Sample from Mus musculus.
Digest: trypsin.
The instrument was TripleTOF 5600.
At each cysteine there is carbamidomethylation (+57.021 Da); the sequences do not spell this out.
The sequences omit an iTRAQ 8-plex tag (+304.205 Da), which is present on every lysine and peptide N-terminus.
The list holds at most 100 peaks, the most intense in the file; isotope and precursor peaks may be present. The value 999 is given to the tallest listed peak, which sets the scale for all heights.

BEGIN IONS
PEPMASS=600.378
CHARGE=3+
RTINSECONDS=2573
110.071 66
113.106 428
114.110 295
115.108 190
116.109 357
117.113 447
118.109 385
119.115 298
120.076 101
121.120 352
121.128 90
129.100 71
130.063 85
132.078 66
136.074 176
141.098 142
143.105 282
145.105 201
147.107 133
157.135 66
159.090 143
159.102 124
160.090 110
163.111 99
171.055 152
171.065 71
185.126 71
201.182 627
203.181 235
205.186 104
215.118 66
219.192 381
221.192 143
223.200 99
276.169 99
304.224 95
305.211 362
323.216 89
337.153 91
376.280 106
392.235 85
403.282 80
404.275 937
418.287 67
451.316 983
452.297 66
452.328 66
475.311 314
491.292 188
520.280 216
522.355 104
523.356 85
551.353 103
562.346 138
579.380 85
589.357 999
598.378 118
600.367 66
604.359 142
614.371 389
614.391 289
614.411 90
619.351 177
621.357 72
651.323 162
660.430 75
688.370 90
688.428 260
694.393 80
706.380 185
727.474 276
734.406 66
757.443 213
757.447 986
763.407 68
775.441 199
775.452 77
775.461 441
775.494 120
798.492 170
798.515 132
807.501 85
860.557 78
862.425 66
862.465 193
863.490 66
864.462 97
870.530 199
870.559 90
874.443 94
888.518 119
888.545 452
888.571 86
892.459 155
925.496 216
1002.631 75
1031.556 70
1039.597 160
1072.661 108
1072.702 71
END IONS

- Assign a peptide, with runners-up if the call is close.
    VANVSLLALYK [99%]

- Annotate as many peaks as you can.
  113.106 → reporter ion
114.110 → reporter ion
115.108 → reporter ion
116.109 → reporter ion
117.113 → reporter ion
118.109 → reporter ion
119.115 → reporter ion
121.120 → reporter ion
136.074 → Y immonium
305.211 → tag ion
376.280 → a1
404.275 → b1
451.316 → y1
475.311 → b2
589.357 → b3
614.391 → y2
660.430 → a4
688.428 → b4
727.474 → y3
757.447 → b5-H2O
775.461 → b5
798.492 → y4
870.530 → b6-H2O
888.545 → b6
1072.661 → b8

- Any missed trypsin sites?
  Missed sites: 0.